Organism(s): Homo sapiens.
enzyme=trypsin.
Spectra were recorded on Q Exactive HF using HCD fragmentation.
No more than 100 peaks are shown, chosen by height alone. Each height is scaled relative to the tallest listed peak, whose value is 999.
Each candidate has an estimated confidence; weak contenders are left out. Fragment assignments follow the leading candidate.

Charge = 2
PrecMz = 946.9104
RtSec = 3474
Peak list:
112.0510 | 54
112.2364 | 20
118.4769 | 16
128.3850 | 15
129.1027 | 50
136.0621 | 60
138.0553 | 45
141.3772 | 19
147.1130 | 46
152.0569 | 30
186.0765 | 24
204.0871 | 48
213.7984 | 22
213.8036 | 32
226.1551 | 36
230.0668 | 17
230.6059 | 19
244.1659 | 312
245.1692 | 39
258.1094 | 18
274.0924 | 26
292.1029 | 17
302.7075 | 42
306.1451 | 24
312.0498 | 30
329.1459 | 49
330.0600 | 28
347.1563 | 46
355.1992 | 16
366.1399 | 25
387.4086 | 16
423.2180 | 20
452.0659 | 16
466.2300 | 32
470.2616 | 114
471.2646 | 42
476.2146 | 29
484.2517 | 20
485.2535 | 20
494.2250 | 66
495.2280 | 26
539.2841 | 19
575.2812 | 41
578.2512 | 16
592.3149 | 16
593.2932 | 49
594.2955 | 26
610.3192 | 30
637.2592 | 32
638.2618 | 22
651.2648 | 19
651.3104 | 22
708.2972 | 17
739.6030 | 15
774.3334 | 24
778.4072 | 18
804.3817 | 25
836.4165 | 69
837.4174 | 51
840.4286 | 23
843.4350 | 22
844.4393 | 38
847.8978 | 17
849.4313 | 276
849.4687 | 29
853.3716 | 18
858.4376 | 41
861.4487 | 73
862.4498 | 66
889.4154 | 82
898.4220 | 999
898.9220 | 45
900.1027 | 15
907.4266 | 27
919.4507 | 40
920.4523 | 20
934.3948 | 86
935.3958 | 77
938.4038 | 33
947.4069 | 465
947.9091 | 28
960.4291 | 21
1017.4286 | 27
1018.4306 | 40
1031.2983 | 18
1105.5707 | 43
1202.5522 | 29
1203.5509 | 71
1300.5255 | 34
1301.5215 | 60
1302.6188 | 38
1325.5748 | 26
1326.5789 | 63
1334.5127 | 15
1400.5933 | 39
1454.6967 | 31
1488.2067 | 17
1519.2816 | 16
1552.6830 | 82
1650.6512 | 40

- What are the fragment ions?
  147.1130 is y(1); 244.1659 is y(2); 470.2616 is y(4); 637.2592 is y(5); 708.2972 is y(6); 934.3948 is y(8); 1300.5255 is y(11); 347.1563 is b(4); 494.2250 is b(5); 593.2932 is b(6); 778.4072 is b(8); 129.1027 is y(1)-18; 226.1551 is y(2)-18; 355.1992 is y(3)-18; 539.2841 is y(5)-98; 610.3192 is y(6)-98; 836.4165 is y(8)-98; 1017.4286 is y(9)-98; 1202.5522 is y(11)-98; 651.3104 is y(12)-98^2; 258.1094 is b(3)-18; 329.1459 is b(4)-18; 476.2146 is b(5)-18; 575.2812 is b(6)-18; 861.4487 is b(9)-98; 1325.5748 is b(13)-98; 466.2300 is a(5); 938.4038 is parent-17^2; 306.1451 is internal-SAF; 245.1692 is y(2) iso1; 471.2646 is y(4) iso1; 495.2280 is b(5) iso1; 594.2955 is b(6) iso1; 638.2618 is y(5) iso1; 837.4174 is y(8)-98 iso1; 862.4498 is b(9)-98 iso1; 935.3958 is y(8) iso1

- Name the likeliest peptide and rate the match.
  TSSAFVGKT[+79.9663]PEAS[+79.9663]PEPK, 99%

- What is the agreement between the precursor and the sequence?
  Error in ppm: +3.0 (calculated m/z 946.9076).

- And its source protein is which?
  26S proteasome non-ATPase regulatory subunit 1 (PSMD1, Q99460), residues 303 to 319.

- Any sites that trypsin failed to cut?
  1 altogether: after K8.